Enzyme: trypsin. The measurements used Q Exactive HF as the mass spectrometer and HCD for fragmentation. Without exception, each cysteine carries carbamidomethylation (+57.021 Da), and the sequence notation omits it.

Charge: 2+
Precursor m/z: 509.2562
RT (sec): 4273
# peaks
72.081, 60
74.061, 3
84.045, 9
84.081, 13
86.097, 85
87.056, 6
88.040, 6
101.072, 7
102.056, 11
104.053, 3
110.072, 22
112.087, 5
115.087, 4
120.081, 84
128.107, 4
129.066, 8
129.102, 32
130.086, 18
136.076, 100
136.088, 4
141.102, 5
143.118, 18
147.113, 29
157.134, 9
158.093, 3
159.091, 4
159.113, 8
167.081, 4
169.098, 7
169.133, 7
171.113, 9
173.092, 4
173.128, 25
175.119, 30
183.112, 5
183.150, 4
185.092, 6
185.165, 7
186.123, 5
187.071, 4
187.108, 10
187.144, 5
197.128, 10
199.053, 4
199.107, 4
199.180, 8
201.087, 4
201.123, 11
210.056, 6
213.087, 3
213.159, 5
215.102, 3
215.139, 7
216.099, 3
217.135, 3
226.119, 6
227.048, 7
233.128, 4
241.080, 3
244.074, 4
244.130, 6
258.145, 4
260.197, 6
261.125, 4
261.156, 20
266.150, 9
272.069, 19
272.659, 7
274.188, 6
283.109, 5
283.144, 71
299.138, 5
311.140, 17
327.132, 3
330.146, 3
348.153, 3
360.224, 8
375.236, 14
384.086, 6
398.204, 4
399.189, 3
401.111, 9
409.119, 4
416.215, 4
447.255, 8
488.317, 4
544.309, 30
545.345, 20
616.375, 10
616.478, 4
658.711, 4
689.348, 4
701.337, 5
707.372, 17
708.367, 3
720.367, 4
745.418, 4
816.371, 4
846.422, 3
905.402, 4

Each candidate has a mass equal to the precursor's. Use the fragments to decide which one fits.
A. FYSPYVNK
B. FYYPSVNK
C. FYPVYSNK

B, that is, FYYPSVNK. Tally of matched b and y ions: 5 for A, 8 for B and 4 for C.

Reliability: confident
What each peak is: 72.081 is imm. V, 84.081 is imm. K-NH3, 87.056 is imm. N, 120.081 is imm. F, 129.102 is y1-H2O, 130.086 is y1-NH3, 136.076 is imm. Y, 147.113 is y1, 159.113 is internal SV-CO, 167.081 is internal PS-H2O, 169.098 is internal SV-H2O, 185.092 is internal PS, 187.108 is internal SV, 233.128 is internal YP-CO, 244.130 is y2-NH3, 261.125 is internal YP, 261.156 is y2, 272.659 is y5++, 283.144 is a2, 299.138 is internal YY-CO, 311.140 is b2, 327.132 is internal YY, 330.146 is internal YPS-H2O, 348.153 is internal YPS, 360.224 is y3, 398.204 is internal PSVN, 447.255 is y4, 544.309 is y5, 707.372 is y6